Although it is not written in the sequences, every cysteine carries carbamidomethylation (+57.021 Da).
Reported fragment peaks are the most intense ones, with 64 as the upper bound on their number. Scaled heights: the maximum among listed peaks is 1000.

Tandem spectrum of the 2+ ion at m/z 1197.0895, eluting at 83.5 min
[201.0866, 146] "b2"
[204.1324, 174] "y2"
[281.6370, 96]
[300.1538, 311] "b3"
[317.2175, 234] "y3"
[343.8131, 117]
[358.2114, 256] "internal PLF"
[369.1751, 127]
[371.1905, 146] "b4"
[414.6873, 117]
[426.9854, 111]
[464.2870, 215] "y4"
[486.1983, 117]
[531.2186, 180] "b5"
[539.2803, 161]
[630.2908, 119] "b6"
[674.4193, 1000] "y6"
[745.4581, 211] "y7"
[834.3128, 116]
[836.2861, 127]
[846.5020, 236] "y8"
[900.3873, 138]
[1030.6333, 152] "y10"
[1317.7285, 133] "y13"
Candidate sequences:
#1 AEVACVTCGQTGEAITAPLFLGK | 0.99
Modifications: only the fixed ones; Elemental formula: C103H169N27O34S2; Monoisotopic mass: 2392.1767 Da; Error: -5.1 ppm; Intensity explained: 74%; Bond coverage: 13 of 22; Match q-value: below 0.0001; Organism: Nitrospira moscoviensis; Neutral mass: 2392.164 Da; Order not fixed by the main ion series: A1-E2, T7-Q10, T11-E13, A14-I15, P18-L19, G22-K23

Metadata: Species of origin: Nitrospira moscoviensis. Conditions of this sample: run type: fraction series; strain: M-1; genome: NZ_CP011801.1; material: cells; medium: NOB mineral salts medium with nitrite; setting: membrane bioreactor, steady state; extract: soluble protein fraction, high pH reversed-phase fractionated; fraction: high pH fraction 6. Cleaved with trypsin. The instrument in this experiment was Q Exactive.